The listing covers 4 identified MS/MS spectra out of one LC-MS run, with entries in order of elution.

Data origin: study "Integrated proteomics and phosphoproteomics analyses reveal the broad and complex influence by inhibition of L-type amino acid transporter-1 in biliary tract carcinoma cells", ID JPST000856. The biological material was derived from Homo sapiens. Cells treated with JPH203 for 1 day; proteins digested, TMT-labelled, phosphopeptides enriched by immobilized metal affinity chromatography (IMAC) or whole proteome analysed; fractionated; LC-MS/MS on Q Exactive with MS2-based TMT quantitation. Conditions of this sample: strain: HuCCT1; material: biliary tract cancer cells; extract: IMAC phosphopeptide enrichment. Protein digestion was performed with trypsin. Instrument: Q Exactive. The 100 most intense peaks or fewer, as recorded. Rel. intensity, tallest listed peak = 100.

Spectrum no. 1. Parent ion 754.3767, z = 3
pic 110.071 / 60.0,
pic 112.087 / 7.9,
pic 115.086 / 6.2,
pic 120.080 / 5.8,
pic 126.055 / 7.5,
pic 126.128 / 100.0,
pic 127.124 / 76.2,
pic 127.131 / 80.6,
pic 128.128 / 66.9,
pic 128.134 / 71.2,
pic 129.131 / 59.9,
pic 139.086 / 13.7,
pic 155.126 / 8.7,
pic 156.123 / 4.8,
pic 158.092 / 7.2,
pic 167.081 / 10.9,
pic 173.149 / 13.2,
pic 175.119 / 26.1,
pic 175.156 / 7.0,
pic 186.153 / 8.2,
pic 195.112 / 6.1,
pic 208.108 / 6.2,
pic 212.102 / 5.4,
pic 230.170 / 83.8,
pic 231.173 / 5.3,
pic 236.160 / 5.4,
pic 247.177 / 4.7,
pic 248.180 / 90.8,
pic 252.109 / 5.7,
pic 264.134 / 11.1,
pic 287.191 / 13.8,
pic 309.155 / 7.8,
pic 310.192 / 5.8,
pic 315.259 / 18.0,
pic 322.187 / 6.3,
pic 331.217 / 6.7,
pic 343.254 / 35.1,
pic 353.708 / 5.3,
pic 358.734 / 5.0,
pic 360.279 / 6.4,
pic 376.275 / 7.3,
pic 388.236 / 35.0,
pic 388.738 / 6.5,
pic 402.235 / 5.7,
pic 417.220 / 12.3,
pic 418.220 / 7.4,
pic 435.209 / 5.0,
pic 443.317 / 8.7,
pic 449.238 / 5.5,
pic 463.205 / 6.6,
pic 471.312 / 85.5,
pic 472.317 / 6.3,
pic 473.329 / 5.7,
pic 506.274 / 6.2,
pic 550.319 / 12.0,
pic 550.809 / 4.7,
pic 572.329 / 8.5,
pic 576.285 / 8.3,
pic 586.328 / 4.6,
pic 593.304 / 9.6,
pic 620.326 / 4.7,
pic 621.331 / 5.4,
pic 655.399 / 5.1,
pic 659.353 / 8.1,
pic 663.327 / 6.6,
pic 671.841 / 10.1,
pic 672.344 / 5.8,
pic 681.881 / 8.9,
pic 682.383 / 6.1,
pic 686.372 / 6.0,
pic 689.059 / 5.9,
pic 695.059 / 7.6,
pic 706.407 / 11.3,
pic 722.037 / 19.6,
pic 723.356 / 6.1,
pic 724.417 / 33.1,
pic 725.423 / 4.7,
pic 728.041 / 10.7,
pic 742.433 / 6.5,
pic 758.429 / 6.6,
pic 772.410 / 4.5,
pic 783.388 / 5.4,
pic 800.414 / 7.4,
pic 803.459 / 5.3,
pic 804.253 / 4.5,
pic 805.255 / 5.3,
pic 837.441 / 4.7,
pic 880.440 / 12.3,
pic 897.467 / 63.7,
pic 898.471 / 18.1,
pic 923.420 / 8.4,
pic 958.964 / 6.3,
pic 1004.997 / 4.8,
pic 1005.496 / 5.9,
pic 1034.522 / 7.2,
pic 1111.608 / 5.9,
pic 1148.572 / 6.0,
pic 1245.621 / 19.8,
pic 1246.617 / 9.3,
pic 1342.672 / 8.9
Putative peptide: [+229.1629]-IQPSS[+79.9663]PPPNHPNNHLFR
P(correct): 95%
Mass error: -1.0 ppm | Share of listed intensity explained: 68% | Neutral mass: 2260.108 Da
Ions assigned: 110.07: Imm-H, 112.09: Imm-R-17, 120.08: Imm-F, 126.13: tag reporter, 127.12: tag reporter, 127.13: tag reporter, 128.13: tag reporter, 128.13: tag reporter, 129.13: tag reporter, 158.09: y1-17, 175.12: y1, 195.11: internal PP, 212.10: internal PN, 230.17: cleaved tag, 231.17: cleaved tag+i, 252.11: internal NH, 309.16: internal PPN, 315.26: a1, 322.19: y2, 343.25: b1, 443.32: a2, 449.24: y7^2, 463.21: internal NHPN, 471.31: b2, 472.32: b2+i, 572.33: y4, 576.29: internal PNNHL, 655.40: b4, 663.33: y11-17^2, 671.84: y11^2, 672.34: y11^2+i, 686.37: y5, 723.36: internal PNNHLF, 724.42: b5-98, 725.42: b5-98+i, 783.39: y6-17, 800.41: y6, 880.44: y7-17, 897.47: y7, 898.47: y7+i, 1034.52: y8, 1148.57: y9, 1245.62: y10, 1246.62: y10+i, 1342.67: y11

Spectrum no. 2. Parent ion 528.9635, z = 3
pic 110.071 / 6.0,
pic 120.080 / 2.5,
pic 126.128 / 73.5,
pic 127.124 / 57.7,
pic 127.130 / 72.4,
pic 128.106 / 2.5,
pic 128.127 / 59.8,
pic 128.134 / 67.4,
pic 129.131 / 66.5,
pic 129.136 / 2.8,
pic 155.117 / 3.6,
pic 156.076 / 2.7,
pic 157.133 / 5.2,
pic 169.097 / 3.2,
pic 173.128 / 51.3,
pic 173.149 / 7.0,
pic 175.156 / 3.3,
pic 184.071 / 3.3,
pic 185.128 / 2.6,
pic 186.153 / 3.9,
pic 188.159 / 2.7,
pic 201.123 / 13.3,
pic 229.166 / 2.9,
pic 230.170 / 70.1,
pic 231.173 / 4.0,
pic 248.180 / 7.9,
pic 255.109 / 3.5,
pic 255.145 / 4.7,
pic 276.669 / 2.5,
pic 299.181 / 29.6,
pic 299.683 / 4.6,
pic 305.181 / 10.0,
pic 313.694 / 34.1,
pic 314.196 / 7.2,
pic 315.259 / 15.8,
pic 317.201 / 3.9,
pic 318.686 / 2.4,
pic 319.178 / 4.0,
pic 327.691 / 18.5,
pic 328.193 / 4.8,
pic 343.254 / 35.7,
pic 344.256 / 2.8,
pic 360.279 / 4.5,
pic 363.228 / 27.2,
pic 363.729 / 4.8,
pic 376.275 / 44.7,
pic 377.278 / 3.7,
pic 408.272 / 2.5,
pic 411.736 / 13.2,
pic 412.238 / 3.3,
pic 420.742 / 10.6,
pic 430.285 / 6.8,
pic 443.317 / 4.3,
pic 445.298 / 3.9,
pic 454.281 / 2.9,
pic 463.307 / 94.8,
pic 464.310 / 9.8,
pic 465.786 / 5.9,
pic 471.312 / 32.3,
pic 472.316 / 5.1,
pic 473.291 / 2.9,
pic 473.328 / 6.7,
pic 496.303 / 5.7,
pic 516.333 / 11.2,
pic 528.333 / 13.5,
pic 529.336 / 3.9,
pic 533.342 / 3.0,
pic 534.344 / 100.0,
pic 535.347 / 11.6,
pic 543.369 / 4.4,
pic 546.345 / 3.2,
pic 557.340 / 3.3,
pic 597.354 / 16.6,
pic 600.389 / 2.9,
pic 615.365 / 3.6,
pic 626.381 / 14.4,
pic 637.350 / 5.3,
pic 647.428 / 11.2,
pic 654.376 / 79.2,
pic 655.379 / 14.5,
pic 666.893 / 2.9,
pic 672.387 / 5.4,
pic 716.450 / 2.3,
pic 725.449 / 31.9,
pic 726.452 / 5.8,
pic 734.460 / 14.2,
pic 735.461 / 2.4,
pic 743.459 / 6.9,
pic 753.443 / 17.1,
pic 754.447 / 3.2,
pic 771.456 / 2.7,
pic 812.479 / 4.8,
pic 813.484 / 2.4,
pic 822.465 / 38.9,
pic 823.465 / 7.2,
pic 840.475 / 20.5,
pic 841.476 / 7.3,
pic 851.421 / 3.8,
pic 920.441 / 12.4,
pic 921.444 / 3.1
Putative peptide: [+229.1629]-LQGS[+79.9663]GVSLASK[+229.1629]
P(correct): 99%
Mass error: -0.2 ppm | Share of listed intensity explained: 72% | Neutral mass: 1583.869 Da
Ions assigned: 126.13: tag reporter, 127.12: tag reporter, 127.13: tag reporter, 128.13: tag reporter, 128.13: tag reporter, 129.13: tag reporter, 129.14: tag reporter, 157.13: internal LA-28, 173.13: internal SL-28, 185.13: internal LA, 201.12: internal SL, 230.17: cleaved tag, 231.17: cleaved tag+i, 315.26: a1, 343.25: b1, 344.26: b1+i, 376.28: y1, 377.28: y1+i, 443.32: a2, 445.30: y2-18, 454.28: b2-17, 463.31: y2, 464.31: y2+i, 471.31: b2, 472.32: b2+i, 496.30: p-98^3, 516.33: y3-18, 534.34: y3, 535.35: y3+i, 597.35: b4-98, 647.43: y4, 654.38: b5-98, 655.38: b5-98+i, 716.45: y5-18, 734.46: y5, 735.46: y5+i, 753.44: b6-98, 754.45: b6-98+i, 840.48: b7-98, 841.48: b7-98+i, 851.42: b6, 920.44: b7-18, 921.44: b7-18+i

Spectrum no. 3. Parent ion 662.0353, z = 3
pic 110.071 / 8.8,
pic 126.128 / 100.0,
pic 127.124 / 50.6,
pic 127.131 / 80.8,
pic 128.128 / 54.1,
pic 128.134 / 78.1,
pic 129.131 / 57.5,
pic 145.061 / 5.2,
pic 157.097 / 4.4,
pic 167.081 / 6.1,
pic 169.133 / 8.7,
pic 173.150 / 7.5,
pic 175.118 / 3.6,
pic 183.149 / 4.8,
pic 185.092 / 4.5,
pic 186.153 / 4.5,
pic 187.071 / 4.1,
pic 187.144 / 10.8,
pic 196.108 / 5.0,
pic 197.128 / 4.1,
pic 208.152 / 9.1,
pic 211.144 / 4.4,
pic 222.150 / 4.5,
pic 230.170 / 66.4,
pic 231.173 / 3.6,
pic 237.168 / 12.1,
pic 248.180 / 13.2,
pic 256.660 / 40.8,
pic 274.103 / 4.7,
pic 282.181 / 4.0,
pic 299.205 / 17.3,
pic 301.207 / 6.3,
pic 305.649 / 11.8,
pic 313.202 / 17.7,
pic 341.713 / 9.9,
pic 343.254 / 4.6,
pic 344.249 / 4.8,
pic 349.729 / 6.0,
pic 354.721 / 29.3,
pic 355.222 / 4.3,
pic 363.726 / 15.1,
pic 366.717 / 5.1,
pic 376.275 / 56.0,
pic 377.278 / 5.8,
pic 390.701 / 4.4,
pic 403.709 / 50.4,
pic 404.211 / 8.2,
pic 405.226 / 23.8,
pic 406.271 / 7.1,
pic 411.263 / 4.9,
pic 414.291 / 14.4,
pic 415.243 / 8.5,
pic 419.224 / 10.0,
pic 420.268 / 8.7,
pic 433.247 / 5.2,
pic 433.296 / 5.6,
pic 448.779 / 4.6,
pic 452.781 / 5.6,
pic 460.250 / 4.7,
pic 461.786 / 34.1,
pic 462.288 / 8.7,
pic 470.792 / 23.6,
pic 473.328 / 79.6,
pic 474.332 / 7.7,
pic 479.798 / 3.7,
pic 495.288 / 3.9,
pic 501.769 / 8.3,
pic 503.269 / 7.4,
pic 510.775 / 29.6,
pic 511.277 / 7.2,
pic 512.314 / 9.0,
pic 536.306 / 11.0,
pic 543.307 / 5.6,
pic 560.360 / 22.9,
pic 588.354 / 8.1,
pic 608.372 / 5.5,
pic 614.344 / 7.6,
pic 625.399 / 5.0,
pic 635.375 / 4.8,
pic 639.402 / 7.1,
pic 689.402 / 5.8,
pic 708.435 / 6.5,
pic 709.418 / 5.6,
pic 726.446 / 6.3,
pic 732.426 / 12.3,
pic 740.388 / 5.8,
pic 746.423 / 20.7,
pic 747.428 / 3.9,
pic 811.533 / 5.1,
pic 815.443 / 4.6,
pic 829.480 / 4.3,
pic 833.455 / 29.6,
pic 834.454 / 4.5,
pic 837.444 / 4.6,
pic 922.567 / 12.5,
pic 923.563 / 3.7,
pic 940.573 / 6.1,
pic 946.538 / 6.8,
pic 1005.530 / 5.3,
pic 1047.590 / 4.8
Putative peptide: [+229.1629]-RGS[+79.9663]LTLTISGESPK[+229.1629]
P(correct): 99%
Mass error: +1.7 ppm | Share of listed intensity explained: 70% | Neutral mass: 1983.084 Da
Ions assigned: 126.13: tag reporter, 127.12: tag reporter, 127.13: tag reporter, 128.13: tag reporter, 128.13: tag reporter, 129.13: tag reporter, 145.06: internal SG, 157.10: internal SP-28, 167.08: internal SP-18, 185.09: internal SP, 187.07: internal GE, 222.15: b2^2, 230.17: cleaved tag, 231.17: cleaved tag+i, 237.17: y2^2, 256.66: b3-98^2, 274.10: internal SGE, 305.65: b3^2, 313.20: b4-98^2, 363.73: b5-98^2, 376.28: y1, 377.28: y1+i, 403.71: b5-18^2, 404.21: b5-18^2+i, 420.27: b6-98^2, 460.25: b6-18^2, 470.79: b7-98^2, 473.33: y2, 474.33: y2+i, 510.78: b7-18^2, 511.28: b7-18^2+i, 512.31: b3-98, 560.36: y3, 625.40: b4-98, 689.40: y4, 726.45: b5-98, 746.42: y5, 747.43: y5+i, 815.44: y6-18, 833.46: y6, 834.45: y6+i, 940.57: b7-98, 946.54: y7, 1047.59: y8

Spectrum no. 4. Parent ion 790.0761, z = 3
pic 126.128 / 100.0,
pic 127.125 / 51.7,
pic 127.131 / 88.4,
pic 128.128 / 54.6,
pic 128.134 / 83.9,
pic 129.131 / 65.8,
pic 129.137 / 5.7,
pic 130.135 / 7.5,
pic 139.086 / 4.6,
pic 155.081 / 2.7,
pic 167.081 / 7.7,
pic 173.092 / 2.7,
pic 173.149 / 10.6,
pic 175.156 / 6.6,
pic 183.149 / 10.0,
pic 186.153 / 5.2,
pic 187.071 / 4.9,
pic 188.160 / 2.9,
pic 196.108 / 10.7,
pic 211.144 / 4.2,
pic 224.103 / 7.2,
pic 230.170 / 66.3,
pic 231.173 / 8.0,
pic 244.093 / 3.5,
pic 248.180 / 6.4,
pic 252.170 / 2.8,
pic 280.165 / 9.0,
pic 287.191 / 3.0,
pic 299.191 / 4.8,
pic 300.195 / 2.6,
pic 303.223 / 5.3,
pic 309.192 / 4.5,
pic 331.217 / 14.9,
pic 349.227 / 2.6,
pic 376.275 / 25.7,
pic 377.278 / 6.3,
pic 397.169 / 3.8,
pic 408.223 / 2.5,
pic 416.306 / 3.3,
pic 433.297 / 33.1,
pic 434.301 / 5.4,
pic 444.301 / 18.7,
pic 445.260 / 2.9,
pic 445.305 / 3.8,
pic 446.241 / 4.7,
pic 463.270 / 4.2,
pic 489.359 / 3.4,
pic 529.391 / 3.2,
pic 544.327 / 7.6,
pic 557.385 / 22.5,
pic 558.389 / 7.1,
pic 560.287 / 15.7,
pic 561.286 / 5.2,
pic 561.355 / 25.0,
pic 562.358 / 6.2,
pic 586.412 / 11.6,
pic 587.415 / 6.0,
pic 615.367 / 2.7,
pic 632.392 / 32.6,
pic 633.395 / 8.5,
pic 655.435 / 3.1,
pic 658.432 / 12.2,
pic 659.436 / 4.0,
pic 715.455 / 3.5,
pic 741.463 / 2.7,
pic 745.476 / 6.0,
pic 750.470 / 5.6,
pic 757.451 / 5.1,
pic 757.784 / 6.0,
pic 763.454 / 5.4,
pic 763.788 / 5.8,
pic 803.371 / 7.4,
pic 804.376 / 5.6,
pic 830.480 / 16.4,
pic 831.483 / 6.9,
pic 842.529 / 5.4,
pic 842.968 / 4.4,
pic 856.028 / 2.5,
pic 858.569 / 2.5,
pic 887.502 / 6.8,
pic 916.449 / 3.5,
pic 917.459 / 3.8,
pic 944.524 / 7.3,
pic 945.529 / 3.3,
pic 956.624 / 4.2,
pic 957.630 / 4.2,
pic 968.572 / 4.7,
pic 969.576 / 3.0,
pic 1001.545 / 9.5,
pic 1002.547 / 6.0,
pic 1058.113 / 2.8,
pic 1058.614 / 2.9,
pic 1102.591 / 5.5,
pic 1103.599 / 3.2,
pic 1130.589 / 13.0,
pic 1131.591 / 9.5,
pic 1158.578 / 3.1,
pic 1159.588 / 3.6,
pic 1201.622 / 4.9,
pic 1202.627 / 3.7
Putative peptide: [+229.1629]-TLLTGDGGGEATGS[+79.9663]PLAQGK[+229.1629]
P(correct): 95%
Mass error: -1.0 ppm | Share of listed intensity explained: 80% | Neutral mass: 2367.206 Da
Ions assigned: 126.13: tag reporter, 127.13: tag reporter, 127.13: tag reporter, 128.13: tag reporter, 128.13: tag reporter, 129.13: tag reporter, 129.14: tag reporter, 130.14: tag reporter, 155.08: internal AT-18, 173.09: internal AT, 183.15: internal PL-28, 187.07: internal GE, 211.14: internal PL, 230.17: cleaved tag, 231.17: cleaved tag+i, 244.09: internal GGE, 303.22: a1, 331.22: b1, 376.28: y1, 377.28: y1+i, 416.31: a2, 433.30: y2, 434.30: y2+i, 444.30: b2, 445.31: b2+i, 529.39: a3, 544.33: y3-17, 557.39: b3, 558.39: b3+i, 561.36: y3, 562.36: y3+i, 615.37: y4-17, 632.39: y4, 633.40: y4+i, 658.43: b4, 659.44: b4+i, 715.46: b5, 745.48: y5, 830.48: b6, 831.48: b6+i, 842.53: y6, 887.50: b7, 944.52: b8, 945.53: b8+i, 968.57: y8-98, 969.58: y8-98+i, 1001.55: b9, 1002.55: b9+i, 1102.59: a10, 1103.60: a10+i, 1130.59: b10, 1131.59: b10+i, 1201.62: b11, 1202.63: b11+i